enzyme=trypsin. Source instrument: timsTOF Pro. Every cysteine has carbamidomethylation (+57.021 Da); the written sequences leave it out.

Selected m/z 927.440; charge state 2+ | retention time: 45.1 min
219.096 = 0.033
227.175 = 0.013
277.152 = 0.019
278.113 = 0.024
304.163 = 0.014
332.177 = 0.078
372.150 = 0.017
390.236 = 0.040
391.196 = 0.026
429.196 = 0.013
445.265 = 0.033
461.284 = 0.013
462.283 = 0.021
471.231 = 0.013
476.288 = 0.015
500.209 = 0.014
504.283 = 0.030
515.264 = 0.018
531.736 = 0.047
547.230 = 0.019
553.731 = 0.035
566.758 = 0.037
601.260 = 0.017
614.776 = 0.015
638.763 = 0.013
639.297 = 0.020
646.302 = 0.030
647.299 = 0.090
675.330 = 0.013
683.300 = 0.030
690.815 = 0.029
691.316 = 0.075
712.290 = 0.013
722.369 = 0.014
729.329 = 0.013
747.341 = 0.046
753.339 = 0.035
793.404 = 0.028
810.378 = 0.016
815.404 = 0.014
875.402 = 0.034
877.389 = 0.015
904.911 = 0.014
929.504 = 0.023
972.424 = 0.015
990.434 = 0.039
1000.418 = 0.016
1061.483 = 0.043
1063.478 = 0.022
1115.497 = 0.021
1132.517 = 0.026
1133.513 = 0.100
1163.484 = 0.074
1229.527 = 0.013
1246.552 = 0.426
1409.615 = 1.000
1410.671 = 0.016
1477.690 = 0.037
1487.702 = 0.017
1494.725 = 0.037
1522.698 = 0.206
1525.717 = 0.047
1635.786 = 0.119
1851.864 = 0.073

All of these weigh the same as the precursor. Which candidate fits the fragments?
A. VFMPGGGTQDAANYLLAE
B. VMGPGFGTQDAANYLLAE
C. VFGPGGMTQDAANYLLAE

Choice C, VFGPGGMTQDAANYLLAE.

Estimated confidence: 0.99
Peaks accounted for:
m/z 219.096: y2
m/z 332.177: y3
m/z 445.265: y4
m/z 722.369: y6
m/z 793.404: y7
m/z 304.163: b3
m/z 515.264: b6
m/z 646.302: b7
m/z 747.341: b8
m/z 875.402: b9
m/z 990.434: b10
m/z 1061.483: b11
m/z 1132.517: b12
m/z 1246.552: b13
m/z 1409.615: b14
m/z 1522.698: b15
m/z 1635.786: b16
m/z 729.329: b8-H2O
m/z 972.424: b10-H2O
m/z 1115.497: b12-NH3
m/z 1229.527: b13-NH3
m/z 227.175: int(LL)
m/z 277.152: int(YL)
m/z 278.113: int(NY)
m/z 372.150: int(DAAN)
m/z 390.236: int(YLL)
m/z 391.196: int(NYL)
m/z 504.283: int(NYLL)